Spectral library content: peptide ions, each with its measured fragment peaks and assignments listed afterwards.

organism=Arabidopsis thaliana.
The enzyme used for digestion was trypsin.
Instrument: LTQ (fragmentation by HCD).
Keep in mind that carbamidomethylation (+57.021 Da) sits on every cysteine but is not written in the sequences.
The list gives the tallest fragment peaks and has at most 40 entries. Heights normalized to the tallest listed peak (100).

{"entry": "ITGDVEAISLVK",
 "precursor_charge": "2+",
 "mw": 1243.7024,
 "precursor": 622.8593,
 "msms": {"110.071": 8, "120.081": 24, "129.102": [19, "y1-H2O"], "130.086": [8, "y1-NH3"], "136.075": 14, "142.122": 17, "143.117": 10, "147.112": [19, "y1"], "159.091": 9, "173.128": 7, "175.118": 8, "182.081": 9, "186.123": 13, "187.143": [57, "a2"], "197.128": [11, "b2-H2O"], "199.180": 26, "201.122": 7, "214.118": 7, "215.138": [79, "b2"], "216.097": 11, "226.118": 10, "227.175": 100, "230.113": 13, "263.138": 22, "273.119": 16, "274.100": [11, "internal TGD"], "283.128": 35, "340.258": 14, "341.181": 8, "378.204": 7, "396.212": 7, "441.307": 10, "446.300": [10, "y4"], "486.295": 7, "630.416": [9, "y6"], "759.459": [18, "y7"], "858.523": [10, "y8"], "859.463": 16, "1030.575": [34, "y10"], "1131.623": [17, "y11"]}}
Conf.: 0.99